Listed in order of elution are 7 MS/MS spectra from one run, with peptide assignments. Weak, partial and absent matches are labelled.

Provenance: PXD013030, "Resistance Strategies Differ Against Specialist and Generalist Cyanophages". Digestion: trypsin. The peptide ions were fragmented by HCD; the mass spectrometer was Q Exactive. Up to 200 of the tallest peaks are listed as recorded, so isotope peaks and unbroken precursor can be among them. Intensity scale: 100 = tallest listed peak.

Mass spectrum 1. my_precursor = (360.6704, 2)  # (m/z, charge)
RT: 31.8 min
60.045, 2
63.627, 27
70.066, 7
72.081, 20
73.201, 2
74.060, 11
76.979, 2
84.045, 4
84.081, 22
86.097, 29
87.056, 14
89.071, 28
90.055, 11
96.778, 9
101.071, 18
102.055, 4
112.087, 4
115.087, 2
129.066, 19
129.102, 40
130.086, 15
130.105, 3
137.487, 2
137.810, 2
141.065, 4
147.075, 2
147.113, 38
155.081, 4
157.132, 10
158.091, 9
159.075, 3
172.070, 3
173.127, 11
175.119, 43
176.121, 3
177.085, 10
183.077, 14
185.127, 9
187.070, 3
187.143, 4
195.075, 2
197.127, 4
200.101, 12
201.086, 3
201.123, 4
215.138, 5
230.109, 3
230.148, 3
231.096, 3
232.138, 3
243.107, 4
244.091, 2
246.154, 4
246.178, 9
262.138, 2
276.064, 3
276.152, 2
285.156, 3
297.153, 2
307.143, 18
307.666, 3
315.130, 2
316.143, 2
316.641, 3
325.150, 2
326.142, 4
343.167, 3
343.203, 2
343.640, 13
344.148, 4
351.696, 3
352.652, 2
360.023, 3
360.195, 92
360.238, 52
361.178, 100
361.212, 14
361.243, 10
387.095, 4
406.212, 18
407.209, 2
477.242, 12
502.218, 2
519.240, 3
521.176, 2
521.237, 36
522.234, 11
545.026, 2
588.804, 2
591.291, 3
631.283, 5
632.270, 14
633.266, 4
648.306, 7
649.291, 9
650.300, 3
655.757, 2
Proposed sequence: AGN[Deamidated]AVC[Carbamidomethyl]K (0.98)
Calculated monoisotopic mass: 719.3272 Da; Bonds covered: 6 of 6
Fragment matches: 147.113 y1 | 307.143 y2 | 406.212 y3 | 477.242 y4 | 649.291 y6 | 325.150 y6^2 | 129.066 b2 | 244.091 b3 | 315.130 b4 | 129.102 y1-18 | 130.086 y1-17 | 632.270 y6-17 | 316.641 y6-17^2 | 101.071 a2 | 72.081 immonium V | 84.081 immonium K-17 | 130.105 y1-18 M+1

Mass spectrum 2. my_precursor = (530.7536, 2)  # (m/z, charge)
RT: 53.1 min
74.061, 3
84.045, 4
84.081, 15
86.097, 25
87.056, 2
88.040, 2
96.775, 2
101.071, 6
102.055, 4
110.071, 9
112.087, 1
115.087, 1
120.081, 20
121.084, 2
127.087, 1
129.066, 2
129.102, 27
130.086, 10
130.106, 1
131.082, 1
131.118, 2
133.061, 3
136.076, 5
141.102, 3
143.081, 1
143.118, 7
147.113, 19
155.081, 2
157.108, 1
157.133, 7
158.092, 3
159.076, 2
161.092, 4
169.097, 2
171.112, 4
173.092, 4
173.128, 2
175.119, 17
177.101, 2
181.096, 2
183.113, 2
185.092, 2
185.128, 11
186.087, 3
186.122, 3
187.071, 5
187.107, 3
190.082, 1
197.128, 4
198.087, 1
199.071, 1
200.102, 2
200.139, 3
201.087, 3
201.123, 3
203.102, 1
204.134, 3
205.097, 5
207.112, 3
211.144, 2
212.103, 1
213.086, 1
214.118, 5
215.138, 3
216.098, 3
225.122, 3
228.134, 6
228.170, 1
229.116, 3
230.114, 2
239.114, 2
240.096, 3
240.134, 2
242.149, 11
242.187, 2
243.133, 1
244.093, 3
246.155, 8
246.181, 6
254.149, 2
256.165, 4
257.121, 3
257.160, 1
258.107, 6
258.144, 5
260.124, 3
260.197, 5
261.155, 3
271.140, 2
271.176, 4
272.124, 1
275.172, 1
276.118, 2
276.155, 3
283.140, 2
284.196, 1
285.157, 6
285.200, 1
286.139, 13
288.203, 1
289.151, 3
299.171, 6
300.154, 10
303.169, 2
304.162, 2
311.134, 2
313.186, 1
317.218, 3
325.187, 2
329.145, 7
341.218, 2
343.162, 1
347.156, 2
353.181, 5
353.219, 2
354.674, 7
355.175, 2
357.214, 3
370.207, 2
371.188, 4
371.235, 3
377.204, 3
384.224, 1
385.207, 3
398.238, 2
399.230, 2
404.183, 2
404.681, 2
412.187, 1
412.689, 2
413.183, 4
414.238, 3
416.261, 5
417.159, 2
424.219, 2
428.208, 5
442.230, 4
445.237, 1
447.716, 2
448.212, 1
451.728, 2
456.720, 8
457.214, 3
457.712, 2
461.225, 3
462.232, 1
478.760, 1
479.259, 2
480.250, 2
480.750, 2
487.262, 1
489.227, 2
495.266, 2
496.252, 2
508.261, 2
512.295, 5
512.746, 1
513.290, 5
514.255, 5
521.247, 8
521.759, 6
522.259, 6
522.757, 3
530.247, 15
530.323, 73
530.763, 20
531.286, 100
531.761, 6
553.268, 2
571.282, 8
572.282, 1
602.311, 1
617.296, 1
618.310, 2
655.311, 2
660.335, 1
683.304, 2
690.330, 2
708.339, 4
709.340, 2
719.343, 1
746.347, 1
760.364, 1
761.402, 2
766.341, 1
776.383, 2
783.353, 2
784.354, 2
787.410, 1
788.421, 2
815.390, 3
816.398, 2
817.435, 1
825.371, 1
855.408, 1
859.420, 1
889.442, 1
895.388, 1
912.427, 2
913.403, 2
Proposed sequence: FGFHGHTEK at M+1 (0.99)
Calculated monoisotopic mass: 1058.4934 Da; Bonds covered: 7 of 8
Fragment matches: 147.113 y1 | 276.155 y2 | 377.204 y3 | 571.282 y5 | 708.339 y6 | 354.674 y6^2 | 855.408 y7 | 428.208 y7^2 | 912.427 y8 | 456.720 y8^2 | 205.097 b2 | 489.227 b4 | 683.304 b6 | 784.354 b7 | 129.102 y1-18 | 130.086 y1-17 | 258.144 y2-18 | 496.252 y4-18 | 553.268 y5-18 | 690.330 y6-18 | 447.716 y8-18^2 | 766.341 b7-18 | 895.388 b8-18 | 177.101 a2 | 461.225 a4 | 655.311 a6 | 521.247 precursor-18^2 | 74.061 immonium T | 84.045 immonium E-18 | 84.081 immonium K-17 | 102.055 immonium E | 110.071 immonium H | 120.081 immonium F | 121.084 immonium F M+1 | 130.106 y1-18 M+1 | 355.175 y6^2 M+1 | 462.232 a4 M+1 | 572.282 y5 M+1 | 709.340 y6 M+1

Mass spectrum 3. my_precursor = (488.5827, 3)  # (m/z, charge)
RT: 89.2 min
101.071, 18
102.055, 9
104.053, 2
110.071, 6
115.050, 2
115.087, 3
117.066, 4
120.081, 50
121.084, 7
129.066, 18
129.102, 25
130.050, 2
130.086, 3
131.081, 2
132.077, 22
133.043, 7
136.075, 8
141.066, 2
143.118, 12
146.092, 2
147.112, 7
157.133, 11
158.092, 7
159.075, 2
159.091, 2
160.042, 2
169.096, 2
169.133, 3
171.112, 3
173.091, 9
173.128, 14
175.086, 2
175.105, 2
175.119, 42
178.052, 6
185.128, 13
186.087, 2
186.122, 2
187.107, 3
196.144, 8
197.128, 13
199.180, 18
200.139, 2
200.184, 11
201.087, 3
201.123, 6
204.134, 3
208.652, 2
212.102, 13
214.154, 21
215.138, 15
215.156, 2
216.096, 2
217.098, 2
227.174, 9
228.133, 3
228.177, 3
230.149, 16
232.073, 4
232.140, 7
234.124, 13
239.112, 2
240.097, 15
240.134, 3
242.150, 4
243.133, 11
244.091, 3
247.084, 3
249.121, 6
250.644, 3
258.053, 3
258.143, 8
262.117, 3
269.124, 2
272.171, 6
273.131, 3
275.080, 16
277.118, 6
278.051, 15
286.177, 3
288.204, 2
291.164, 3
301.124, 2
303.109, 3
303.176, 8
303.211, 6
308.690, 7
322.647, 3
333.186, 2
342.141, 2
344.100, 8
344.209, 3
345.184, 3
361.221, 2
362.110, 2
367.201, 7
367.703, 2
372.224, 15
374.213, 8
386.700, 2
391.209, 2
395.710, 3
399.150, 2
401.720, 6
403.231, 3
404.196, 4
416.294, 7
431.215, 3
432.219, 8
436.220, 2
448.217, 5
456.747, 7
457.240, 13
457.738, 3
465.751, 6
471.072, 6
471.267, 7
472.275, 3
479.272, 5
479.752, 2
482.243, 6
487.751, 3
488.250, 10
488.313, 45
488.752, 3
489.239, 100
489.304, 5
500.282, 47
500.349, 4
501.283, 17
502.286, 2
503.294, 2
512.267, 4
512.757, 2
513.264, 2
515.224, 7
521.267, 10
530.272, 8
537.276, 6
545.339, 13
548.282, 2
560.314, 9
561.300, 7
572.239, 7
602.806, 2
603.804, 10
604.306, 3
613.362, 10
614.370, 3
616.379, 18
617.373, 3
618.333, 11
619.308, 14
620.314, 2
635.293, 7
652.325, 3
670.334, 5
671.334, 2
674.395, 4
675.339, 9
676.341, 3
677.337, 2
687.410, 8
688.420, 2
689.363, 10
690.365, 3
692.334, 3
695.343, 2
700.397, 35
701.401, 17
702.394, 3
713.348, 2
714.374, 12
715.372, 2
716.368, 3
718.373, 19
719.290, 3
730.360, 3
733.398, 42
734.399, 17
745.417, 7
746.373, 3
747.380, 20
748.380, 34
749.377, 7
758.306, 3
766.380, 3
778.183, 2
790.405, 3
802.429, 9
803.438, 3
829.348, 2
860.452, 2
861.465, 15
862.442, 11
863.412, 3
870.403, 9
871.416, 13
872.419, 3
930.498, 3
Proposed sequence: QQFEQDAAEIKR at M+1 (0.99)
Calculated monoisotopic mass: 1461.7212 Da; Bonds covered: 10 of 11
Fragment matches: 175.119 y1 | 303.211 y2 | 416.294 y3 | 208.652 y3^2 | 545.339 y4 | 616.379 y5 | 308.690 y5^2 | 687.410 y6 | 344.209 y6^2 | 802.429 y7 | 401.720 y7^2 | 930.498 y8 | 465.751 y8^2 | 530.272 y9^2 | 603.804 y10^2 | 404.196 b3 | 158.092 y1-17 | 200.139 y3-17^2 | 456.747 y8-18^2 | 457.240 y8-17^2 | 521.267 y9-18^2 | 239.112 b2-18 | 240.097 b2-17 | 515.224 b4-18 | 758.306 b6-18 | 829.348 b7-18 | 101.071 a1 | 482.243 precursor-18^3 | 102.055 immonium E | 120.081 immonium F | 121.084 immonium F M+1 | 457.738 y8-17^2 M+1 | 604.306 y10^2 M+1 | 803.438 y7 M+1

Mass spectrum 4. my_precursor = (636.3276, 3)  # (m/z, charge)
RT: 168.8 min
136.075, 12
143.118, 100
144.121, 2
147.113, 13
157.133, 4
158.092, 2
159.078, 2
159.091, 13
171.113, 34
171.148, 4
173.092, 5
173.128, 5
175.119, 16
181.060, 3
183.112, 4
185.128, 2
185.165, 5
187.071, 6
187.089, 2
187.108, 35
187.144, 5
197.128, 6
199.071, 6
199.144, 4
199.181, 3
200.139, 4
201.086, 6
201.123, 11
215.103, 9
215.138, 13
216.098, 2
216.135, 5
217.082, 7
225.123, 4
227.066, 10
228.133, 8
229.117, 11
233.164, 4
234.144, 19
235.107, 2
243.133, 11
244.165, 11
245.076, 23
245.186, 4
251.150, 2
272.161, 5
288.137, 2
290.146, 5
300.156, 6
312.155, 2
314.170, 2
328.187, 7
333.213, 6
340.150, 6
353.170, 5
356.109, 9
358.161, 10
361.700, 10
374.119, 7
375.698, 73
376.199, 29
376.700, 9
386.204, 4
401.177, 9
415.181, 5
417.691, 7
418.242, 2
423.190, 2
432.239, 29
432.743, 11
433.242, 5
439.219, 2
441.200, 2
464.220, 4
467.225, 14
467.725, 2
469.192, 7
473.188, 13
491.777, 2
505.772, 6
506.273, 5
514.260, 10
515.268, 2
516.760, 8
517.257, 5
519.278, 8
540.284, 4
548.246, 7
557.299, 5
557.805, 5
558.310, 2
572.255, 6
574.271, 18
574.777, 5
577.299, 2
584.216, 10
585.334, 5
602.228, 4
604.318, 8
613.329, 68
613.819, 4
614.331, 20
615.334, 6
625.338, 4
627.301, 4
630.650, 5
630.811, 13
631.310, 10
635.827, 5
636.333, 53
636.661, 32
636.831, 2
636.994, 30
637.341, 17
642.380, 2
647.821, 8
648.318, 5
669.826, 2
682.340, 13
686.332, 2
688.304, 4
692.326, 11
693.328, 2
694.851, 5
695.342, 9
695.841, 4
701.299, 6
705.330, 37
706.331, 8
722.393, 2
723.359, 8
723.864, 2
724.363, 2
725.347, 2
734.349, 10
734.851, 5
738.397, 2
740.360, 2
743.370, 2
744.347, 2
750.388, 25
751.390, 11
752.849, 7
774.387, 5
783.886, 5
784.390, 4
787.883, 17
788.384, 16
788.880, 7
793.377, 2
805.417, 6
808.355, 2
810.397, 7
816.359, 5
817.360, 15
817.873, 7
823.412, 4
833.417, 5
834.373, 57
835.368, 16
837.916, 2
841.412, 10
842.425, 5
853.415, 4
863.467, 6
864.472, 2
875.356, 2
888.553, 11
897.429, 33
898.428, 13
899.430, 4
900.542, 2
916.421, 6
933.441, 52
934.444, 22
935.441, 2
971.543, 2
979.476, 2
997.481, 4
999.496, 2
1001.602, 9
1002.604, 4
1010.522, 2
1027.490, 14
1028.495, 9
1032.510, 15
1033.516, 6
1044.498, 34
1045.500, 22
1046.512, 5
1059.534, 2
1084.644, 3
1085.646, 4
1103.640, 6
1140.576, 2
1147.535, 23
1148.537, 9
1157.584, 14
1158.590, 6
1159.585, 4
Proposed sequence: REDLVHLFSQYGEVSK (0.99)
Calculated monoisotopic mass: 1905.9585 Da; Bonds covered: 13 of 15; Cleavage: one end was not made by the enzyme
Fragment matches: 147.113 y1 | 234.144 y2 | 333.213 y3 | 519.278 y5 | 682.340 y6 | 810.397 y7 | 897.429 y8 | 1044.498 y9 | 1157.584 y10 | 647.821 y11^2 | 401.177 b3 | 514.260 b4 | 613.329 b5 | 750.388 b6 | 375.698 b6^2 | 863.467 b7 | 432.239 b7^2 | 505.772 b8^2 | 694.851 b11^2 | 723.359 b12^2 | 787.883 b13^2 | 216.135 y2-18 | 793.377 y7-17 | 540.284 b9-18^2 | 604.318 b10-18^2 | 686.332 b11-17^2 | 585.334 a5 | 722.393 a6 | 630.650 precursor-17^3 | 328.187 DLV internal | 340.150 EDL-18 internal | 358.161 EDL internal | 136.075 immonium Y | 376.199 b6^2 M+1 | 376.700 b6^2 M+2 | 432.743 b7^2 M+1 | 433.242 b7^2 M+2 | 506.273 b8^2 M+1 | 515.268 b4 M+1 | 614.331 b5 M+1 | 615.334 b5 M+2 | 648.318 y11^2 M+1 | 723.864 b12^2 M+1 | 724.363 b12^2 M+2 | 751.390 b6 M+1 | 788.384 b13^2 M+1 | 788.880 b13^2 M+2 | 864.472 b7 M+1 | 898.428 y8 M+1 | 899.430 y8 M+2 | 1045.500 y9 M+1 | 1046.512 y9 M+2 | 1158.590 y10 M+1 | 1159.585 y10 M+2

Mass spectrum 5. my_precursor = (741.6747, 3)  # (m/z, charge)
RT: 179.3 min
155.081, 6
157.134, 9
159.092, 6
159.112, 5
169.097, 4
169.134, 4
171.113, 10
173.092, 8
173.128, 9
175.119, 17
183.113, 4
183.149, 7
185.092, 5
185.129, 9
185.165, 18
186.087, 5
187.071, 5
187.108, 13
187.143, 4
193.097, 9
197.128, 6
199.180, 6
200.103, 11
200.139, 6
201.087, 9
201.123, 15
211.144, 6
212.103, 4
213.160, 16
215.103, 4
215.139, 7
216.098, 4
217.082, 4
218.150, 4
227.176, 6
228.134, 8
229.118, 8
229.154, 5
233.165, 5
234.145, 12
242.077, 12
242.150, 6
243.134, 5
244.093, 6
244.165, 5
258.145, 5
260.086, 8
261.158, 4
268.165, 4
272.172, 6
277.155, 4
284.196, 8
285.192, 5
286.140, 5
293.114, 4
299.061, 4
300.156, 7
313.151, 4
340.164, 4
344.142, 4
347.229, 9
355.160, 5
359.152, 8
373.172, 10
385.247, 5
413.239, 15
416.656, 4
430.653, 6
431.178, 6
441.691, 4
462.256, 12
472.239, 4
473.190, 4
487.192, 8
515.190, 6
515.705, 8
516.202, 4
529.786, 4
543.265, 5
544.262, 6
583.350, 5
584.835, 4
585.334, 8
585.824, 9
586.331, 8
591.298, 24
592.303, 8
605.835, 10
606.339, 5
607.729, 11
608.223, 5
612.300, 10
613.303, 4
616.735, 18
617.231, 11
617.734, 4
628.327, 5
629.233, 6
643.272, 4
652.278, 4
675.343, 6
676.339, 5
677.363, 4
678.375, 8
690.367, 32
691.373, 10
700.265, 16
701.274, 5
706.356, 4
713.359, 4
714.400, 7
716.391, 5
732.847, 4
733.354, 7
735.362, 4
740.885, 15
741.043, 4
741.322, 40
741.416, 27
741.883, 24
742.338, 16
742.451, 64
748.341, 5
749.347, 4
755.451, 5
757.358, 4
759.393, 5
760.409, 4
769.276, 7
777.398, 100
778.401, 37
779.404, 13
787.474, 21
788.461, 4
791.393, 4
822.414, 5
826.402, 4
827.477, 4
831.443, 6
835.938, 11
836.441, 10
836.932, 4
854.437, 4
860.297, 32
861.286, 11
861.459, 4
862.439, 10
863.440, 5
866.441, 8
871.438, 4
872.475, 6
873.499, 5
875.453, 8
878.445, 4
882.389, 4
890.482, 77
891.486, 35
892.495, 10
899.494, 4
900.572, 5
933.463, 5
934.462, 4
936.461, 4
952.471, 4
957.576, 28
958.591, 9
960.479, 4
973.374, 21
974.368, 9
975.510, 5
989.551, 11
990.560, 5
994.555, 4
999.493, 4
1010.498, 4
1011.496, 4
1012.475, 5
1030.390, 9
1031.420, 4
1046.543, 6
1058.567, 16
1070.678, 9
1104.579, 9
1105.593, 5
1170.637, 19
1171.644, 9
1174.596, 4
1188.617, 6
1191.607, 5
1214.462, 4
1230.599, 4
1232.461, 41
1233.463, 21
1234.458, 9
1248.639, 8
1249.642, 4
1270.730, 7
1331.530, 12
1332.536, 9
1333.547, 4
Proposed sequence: DDFHNAC[Carbamidomethyl]LGSDVLSVEDLSK at M+2 (0.99)
Calculated monoisotopic mass: 2220.0005 Da; Bonds covered: 15 of 19
Fragment matches: 234.145 y2 | 347.229 y3 | 462.256 y4 | 591.298 y5 | 690.367 y6 | 777.398 y7 | 890.482 y8 | 989.551 y9 | 1104.579 y10 | 1191.607 y11 | 1248.639 y12 | 515.190 b4 | 629.233 b5 | 700.265 b6 | 860.297 b7 | 430.653 b7^2 | 973.374 b8 | 487.192 b8^2 | 515.705 b9^2 | 1232.461 b11 | 616.735 b11^2 | 1331.530 b12 | 759.393 y7-18 | 872.475 y8-18 | 1214.462 b11-18 | 607.729 b11-18^2 | 608.223 b11-17^2 | 159.112 SV-28 internal | 169.097 SV-18 internal | 171.113 LG internal | 173.128 LS-28 internal | 183.113 LS-18 internal | 185.165 VL-28 internal | 186.087 NA internal | 187.108 SV internal | 201.123 LS internal | 213.160 VL internal | 215.103 DV internal | 229.118 VE internal | 242.077 GSD-18 internal | 258.145 LGS internal | 260.086 GSD internal | 344.142 VED internal | 373.172 LGSD internal | 431.178 SVED internal | 516.202 b9^2 M+1 | 592.303 y5 M+1 | 617.231 b11^2 M+1 | 617.734 b11^2 M+2 | 691.373 y6 M+1 | 701.274 b6 M+1 | 778.401 y7 M+1 | 779.404 y7 M+2 | 891.486 y8 M+1 | 892.495 y8 M+2 | 990.560 y9 M+1 | 1233.463 b11 M+1 | 1234.458 b11 M+2 | 1249.642 y12 M+1 | 1332.536 b12 M+1 | 1333.547 b12 M+2

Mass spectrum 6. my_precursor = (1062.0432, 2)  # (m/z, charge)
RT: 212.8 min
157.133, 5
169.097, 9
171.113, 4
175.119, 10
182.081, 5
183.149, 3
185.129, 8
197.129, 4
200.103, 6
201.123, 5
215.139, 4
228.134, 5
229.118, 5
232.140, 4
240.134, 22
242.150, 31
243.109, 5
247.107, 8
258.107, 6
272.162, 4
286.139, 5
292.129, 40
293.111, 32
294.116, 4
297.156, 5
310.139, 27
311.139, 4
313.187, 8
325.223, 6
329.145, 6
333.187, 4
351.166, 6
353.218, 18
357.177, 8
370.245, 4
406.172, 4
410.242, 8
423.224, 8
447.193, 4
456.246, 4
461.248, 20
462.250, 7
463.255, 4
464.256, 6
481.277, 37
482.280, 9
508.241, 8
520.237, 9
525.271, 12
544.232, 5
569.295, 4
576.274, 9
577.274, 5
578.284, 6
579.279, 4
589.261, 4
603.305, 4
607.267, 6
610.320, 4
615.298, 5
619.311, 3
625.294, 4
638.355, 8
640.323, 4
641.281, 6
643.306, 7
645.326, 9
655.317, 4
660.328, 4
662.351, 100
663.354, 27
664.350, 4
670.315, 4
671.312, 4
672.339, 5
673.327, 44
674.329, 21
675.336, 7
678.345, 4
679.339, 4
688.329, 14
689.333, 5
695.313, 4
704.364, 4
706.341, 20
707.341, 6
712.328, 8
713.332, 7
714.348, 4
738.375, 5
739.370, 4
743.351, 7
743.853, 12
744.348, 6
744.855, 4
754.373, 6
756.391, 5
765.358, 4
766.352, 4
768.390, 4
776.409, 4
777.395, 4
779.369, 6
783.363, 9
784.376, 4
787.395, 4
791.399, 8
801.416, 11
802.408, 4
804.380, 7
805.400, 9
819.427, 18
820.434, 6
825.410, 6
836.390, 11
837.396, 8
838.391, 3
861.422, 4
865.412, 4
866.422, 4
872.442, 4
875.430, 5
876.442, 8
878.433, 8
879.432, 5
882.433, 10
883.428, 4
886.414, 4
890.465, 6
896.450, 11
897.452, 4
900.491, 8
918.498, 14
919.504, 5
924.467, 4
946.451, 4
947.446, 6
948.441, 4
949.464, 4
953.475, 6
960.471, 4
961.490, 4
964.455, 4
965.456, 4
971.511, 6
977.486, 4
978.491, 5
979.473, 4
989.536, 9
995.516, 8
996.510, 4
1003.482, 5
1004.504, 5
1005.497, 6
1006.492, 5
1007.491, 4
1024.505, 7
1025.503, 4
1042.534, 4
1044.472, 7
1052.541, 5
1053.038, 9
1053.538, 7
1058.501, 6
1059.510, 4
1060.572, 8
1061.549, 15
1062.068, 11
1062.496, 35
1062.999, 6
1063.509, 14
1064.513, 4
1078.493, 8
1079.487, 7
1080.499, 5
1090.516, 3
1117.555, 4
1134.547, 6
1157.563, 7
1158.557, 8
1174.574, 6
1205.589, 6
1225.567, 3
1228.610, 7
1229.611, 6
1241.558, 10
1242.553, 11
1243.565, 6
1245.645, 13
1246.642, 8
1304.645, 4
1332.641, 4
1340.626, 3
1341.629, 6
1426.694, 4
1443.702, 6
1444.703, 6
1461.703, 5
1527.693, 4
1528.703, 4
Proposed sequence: GALDYSVIVAANASEPAALQY (0.90)
Calculated monoisotopic mass: 2122.0582 Da; Bonds covered: 15 of 20; Cleavage: one end was not made by the enzyme
Fragment matches: 182.081 y1 | 310.139 y2 | 423.224 y3 | 662.351 y6 | 791.399 y7 | 878.433 y8 | 949.464 y9 | 1134.547 y11 | 1205.589 y12 | 1304.645 y13 | 242.150 b3 | 357.177 b4 | 520.237 b5 | 607.267 b6 | 706.341 b7 | 819.427 b8 | 918.498 b9 | 989.536 b10 | 1245.645 b13 | 1461.703 b15 | 292.129 y2-18 | 293.111 y2-17 | 645.326 y6-17 | 589.261 b6-18 | 688.329 b7-18 | 801.416 b8-18 | 900.491 b9-18 | 971.511 b10-18 | 1157.563 b12-17 | 1228.610 b13-17 | 1443.702 b15-18 | 1444.703 b15-17 | 579.279 a6 | 678.345 a7 | 1053.038 precursor-18^2 | 240.134 PAA internal | 313.187 ALQ internal | 353.218 PAAL internal | 463.255 YSVI internal | 481.277 PAALQ internal | 294.116 y2-17 M+1 | 482.280 PAALQ internal M+1 | 663.354 y6 M+1 | 689.333 b7-18 M+1 | 707.341 b7 M+1 | 820.434 b8 M+1 | 879.432 y8 M+1 | 919.504 b9 M+1 | 1053.538 precursor-18^2 M+1 | 1158.557 b12-17 M+1 | 1229.611 b13-17 M+1 | 1246.642 b13 M+1

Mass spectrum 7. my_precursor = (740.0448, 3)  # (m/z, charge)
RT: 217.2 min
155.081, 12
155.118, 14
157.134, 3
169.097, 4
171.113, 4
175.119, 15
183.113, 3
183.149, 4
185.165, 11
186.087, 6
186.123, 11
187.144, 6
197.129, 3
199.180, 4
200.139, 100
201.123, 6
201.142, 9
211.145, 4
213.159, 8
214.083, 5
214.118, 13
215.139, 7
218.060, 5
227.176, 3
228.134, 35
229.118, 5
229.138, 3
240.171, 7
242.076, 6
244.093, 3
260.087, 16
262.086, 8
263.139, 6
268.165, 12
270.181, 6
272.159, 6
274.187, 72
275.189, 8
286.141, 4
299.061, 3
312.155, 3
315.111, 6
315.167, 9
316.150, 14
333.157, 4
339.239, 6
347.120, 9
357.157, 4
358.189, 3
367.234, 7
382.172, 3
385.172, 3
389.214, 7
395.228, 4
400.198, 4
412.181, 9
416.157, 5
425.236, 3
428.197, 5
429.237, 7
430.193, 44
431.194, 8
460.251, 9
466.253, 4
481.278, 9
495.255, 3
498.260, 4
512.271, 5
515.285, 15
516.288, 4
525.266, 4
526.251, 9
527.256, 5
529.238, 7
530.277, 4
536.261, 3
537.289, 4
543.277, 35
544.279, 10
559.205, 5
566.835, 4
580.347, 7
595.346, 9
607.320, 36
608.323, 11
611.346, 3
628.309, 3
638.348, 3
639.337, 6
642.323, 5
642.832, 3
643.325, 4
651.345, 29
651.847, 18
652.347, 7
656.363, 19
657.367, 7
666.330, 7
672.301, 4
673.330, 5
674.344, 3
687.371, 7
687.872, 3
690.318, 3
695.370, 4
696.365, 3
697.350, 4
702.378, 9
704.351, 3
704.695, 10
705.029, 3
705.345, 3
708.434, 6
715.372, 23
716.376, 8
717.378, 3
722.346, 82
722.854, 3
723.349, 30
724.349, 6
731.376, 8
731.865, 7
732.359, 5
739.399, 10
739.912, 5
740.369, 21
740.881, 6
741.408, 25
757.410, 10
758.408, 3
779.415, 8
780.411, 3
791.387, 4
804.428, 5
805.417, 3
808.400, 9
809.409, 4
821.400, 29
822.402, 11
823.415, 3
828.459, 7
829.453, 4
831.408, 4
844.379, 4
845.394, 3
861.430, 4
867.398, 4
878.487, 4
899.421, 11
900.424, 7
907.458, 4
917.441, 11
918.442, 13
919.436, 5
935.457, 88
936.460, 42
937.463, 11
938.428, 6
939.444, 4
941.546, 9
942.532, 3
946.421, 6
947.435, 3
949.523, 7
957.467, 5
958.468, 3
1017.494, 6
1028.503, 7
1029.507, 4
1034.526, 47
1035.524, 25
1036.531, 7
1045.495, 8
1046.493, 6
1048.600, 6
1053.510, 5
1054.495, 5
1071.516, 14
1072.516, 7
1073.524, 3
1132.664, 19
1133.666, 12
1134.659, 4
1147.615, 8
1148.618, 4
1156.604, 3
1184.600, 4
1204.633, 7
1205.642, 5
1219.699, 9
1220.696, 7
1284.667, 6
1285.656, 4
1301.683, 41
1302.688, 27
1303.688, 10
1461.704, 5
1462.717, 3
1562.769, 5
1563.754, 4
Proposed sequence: [Carbamidomethyl]-GISDIITC[Carbamidomethyl]PGLVNVDFADVR (0.50); anything else (0.50)
Fragment matches: 175.119 y1 | 274.187 y2 | 389.214 y3 | 460.251 y4 | 607.320 y5 | 722.346 y6 | 935.457 y8 | 1034.526 y9 | 1147.615 y10 | 1204.633 y11 | 1301.683 y12 | 651.345 y12^2 | 1461.704 y13 | 1562.769 y14 | 228.134 b2 | 315.167 b3 | 430.193 b4 | 543.277 b5 | 656.363 b6 | 757.410 b7 | 917.441 b8 | 1071.516 b10 | 1184.600 b11 | 1017.494 y9-17 | 1284.667 y12-17 | 642.832 y12-17^2 | 412.181 b4-18 | 525.266 b5-18 | 638.348 b6-18 | 899.421 b8-18 | 1053.510 b10-18 | 200.139 a2 | 515.285 a5 | 1156.604 a11 | 155.081 PG internal | 171.113 GL internal | 183.113 IS-18 internal | 185.165 LV-28 internal | 186.123 VN-28 internal | 187.144 IT-28 internal | 197.129 IT-18 internal | 199.180 II-28 internal | 201.123 IS internal | 213.159 LV internal | 214.118 VN internal | 215.139 IT internal | 227.176 II internal | 229.118 DI internal | 262.086 TC[Carbamidomethyl] internal | 268.165 PGL internal | 270.181 GLV internal | 286.141 ADV internal | 315.111 C[Carbamidomethyl]PG internal | 316.150 ISD internal | 367.234 PGLV internal | 416.157 TC[Carbamidomethyl]PG internal | 428.197 C[Carbamidomethyl]PGL internal | 429.237 ISDI internal | 481.278 PGLVN internal | 580.347 PGLVNV internal | 201.142 a2 M+1 | 229.138 b2 M+1 | 275.189 y2 M+1 | 431.194 b4 M+1 | 516.288 a5 M+1 | 544.279 b5 M+1 | 608.323 y5 M+1 | 651.847 y12^2 M+1 | 652.347 y12^2 M+2 | 657.367 b6 M+1 | 723.349 y6 M+1 | 724.349 y6 M+2 | 758.408 b7 M+1 | 900.424 b8-18 M+1 | 936.460 y8 M+1 | 937.463 y8 M+2 | 1035.524 y9 M+1 | 1036.531 y9 M+2 | 1072.516 b10 M+1 | 1073.524 b10 M+2 | 1148.618 y10 M+1 | 1205.642 y11 M+1 | 1302.688 y12 M+1 | 1303.688 y12 M+2 | 1462.717 y13 M+1